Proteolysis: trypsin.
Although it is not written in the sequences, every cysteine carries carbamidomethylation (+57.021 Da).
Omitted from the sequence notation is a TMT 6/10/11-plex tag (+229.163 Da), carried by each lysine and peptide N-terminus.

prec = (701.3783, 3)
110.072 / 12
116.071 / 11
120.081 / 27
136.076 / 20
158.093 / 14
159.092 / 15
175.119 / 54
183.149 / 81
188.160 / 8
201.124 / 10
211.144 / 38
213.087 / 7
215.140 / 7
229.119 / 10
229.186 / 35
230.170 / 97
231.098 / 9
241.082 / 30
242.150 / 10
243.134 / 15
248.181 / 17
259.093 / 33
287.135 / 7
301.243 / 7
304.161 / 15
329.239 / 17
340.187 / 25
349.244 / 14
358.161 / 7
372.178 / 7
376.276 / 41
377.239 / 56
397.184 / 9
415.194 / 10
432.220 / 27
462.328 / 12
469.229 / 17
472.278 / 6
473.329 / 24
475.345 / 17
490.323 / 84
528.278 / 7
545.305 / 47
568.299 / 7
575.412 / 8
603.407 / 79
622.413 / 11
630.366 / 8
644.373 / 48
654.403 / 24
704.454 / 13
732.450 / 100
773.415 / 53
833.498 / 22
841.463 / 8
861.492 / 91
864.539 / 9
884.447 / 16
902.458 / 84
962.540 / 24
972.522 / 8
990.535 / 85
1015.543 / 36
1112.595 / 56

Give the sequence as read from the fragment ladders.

Precursor: m/z 701.3783; charge: 3+; neutral mass: 2101.113 Da.

y ladder as read from the C-terminus, with water plus a proton (19.018) as the base:
y1 175.119: +156.101 = R
y2 304.161: +129.042 = E
y3 432.220: +128.059 = Q
y4 545.305: +113.085 = L/I
y5 644.373: +99.068 = V
y6 773.415: +129.042 = E
y7 902.458: +129.043 = E
y8 1015.543: +113.085 = L/I
y9 1112.595: +97.052 = P
The last y ion falls 989.53 short of MH+, which corresponds to a gap, not read here

b fragments, read from the N-terminus, starting with one proton (1.007):
b1 377.239: +376.232 = F with the terminal +229.16
b2 490.323: +113.084 = L/I
b3 603.407: +113.084 = L/I
b4 732.450: +129.043 = E
b5 861.492: +129.042 = E
b6 990.535: +129.043 = E

The sequence assigned to this spectrum is FLLEEEPLEEVLQER, and its computed mass is 2101.115 Da. Telling L from I takes more than these masses.

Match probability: 99%
Fragment assignments:
120.081: immonium F
158.093: y1-NH3
175.119: y1
183.149: internal PL-CO
201.124: internal EV-CO
211.144: internal PL
215.140: internal LE-CO
229.119: internal EV
230.170: intact tag
231.098: internal EE-CO
241.082: internal EE-H2O
242.150: internal LQ
243.134: internal LE
259.093: internal EE
287.135: y2-NH3
304.161: y2
340.187: internal EPL
349.244: a1
358.161: internal EEV
372.178: internal LEE
377.239: b1
415.194: y3-NH3
432.220: y3
462.328: a2
469.229: internal EEPL
490.323: b2
528.278: y4-NH3
545.305: y4
568.299: internal PLEEV
575.412: a3
603.407: b3
644.373: y5
704.454: a4
732.450: b4
773.415: y6
833.498: a5
861.492: b5
884.447: y7-H2O
902.458: y7
962.540: a6
972.522: b6-H2O
990.535: b6
1015.543: y8
1112.595: y9